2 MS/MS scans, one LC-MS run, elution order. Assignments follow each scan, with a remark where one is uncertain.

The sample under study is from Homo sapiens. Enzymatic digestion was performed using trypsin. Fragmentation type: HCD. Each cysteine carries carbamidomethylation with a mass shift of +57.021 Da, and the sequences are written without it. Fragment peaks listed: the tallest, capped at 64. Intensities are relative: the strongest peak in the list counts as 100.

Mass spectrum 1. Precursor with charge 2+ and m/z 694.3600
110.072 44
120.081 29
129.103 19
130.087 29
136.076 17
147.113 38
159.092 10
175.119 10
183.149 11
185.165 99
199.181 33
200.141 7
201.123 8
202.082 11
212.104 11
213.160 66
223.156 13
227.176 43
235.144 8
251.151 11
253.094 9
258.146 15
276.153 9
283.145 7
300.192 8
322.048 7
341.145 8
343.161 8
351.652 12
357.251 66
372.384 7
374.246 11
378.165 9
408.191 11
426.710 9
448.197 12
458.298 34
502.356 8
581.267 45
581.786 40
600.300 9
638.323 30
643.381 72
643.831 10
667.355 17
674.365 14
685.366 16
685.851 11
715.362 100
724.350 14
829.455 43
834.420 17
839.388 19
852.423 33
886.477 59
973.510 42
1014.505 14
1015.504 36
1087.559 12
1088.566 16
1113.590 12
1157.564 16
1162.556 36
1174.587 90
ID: VLSNSGWGQTPIK with an M+1 precursor, fairly confident
Elemental formula: C62H99N17O19 | Bonds covered: 9 of 12 | Taxon: Homo sapiens
Peaks accounted for: 129.103 [y(1)-18]; 130.087 [y(1)-17]; 147.113 [y(1)]; 159.092 [immonium W]; 185.165 [a(2)]; 201.123 [int LS]; 202.082 [int SN]; 213.160 [b(2)]; 300.192 [b(3)]; 357.251 [y(3)]; 458.298 [y(4)]; 643.381 [y(6)]; 685.366 [precursor-17^2+]; 829.455 [y(7)]; 886.477 [y(8)]; 973.510 [y(9)]; 1087.559 [y(10)]; 1088.566 [y(10) M+1]; 1157.564 [y(11)-17]; 1174.587 [y(11)]

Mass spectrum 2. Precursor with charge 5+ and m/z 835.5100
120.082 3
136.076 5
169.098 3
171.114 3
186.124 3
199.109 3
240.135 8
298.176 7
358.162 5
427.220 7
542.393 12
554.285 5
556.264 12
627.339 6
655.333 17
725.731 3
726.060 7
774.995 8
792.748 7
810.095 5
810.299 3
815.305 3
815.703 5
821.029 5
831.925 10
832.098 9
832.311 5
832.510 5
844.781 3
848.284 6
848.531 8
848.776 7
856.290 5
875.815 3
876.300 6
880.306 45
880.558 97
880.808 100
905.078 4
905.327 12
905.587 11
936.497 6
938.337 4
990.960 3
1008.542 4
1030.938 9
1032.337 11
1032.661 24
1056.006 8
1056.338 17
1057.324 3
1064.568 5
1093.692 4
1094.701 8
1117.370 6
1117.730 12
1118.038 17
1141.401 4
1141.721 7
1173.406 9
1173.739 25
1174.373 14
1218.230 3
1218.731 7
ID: TPVEEVPAAIAPFQGRVLIGVGKLLRVYDLGKKKLLRK with an M+1 precursor, leaning; or TPVEEVPAAIAPFQ(deam)GRVLIGVGKLLRVYDLGKKKLLRK, doubtful
Taxon: Homo sapiens
Peaks accounted for under the best match: 120.082 [immonium F]; 136.076 [immonium Y]; 171.114 [a(2)]; 199.109 [b(2)]; 298.176 [b(3)]; 427.220 [b(4)]; 542.393 [y(9)^2+]; 556.264 [b(5)]; 627.339 [a(6)]; 655.333 [b(6)]; 1032.337 [y(27)^3+]; 1056.006 [y(28)^3+]; 1056.338 [y(28)^3+ M+1]; 1093.692 [y(29)^3+]; 1117.370 [y(30)^3+]; 1173.406 [y(32)^3+]; 1173.739 [y(32)^3+ M+1]